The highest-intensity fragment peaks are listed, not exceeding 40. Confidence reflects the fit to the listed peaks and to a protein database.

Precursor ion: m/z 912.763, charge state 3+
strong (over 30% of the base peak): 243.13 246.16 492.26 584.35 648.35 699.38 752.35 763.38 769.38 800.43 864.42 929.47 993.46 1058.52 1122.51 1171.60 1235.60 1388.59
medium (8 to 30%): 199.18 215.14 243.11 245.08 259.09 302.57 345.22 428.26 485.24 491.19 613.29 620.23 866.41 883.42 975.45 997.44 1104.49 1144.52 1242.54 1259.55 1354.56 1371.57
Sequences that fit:
1) IENQQGVNNFDEILEETDGVM[Oxidation]VAR, 0.99
Chemical formula: C114H182N32O44S
Matched intensity: 90%
Bond coverage: 17 of 23
Protein match: Pyruvate kinase (ASPBRDRAFT_29814, A0A1L9UMT3)
Location: 255-278
Residues whose order the peaks leave open: I1-E2, N3-Q4, G6-V7, N9-F10, G19-V20, A23-R24
Peak labels:
| m/z | ion |
|---|---|
| 215.14 | a2 |
| 243.11 | int NQ |
| 243.13 | b2 |
| 245.08 | int DE |
| 246.16 | y2 |
| 259.09 | int EE |
| 345.22 | y3 |
| 428.26 | y4-CH4SO |
| 485.24 | b4 |
| 491.19 | int NNFD |
| 492.26 | y4 |
| 584.35 | y6-CH4SO |
| 613.29 | b5 |
| 648.35 | y6 |
| 699.38 | y7-CH4SO |
| 752.35 | b7-NH3 |
| 763.38 | y7 |
| 769.38 | b7 |
| 800.43 | y8-CH4SO |
| 864.42 | y8 |
| 866.41 | b8-NH3 |
| 883.42 | b8 |
| 929.47 | y9-CH4SO |
| 975.45 | y9-H2O |
| 993.46 | y9 |
| 1104.49 | y10-H2O |
| 1122.51 | y10 |
| 1144.52 | b10 |
| 1171.60 | y11-CH4SO |
| 1235.60 | y11 |
| 1242.54 | b11-NH3 |
| 1259.55 | b11 |
| 1371.57 | b12-NH3 |
| 1388.59 | b12 |

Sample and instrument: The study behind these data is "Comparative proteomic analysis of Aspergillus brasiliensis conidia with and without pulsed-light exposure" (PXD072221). organism=Aspergillus brasiliensis CBS 101740. Conditions of this sample: strain: CBS 101740; material: conidia; treatment: untreated control; dose: 0 J/cm2. Cleaved with trypsin. Spectra were acquired on Q Exactive HF.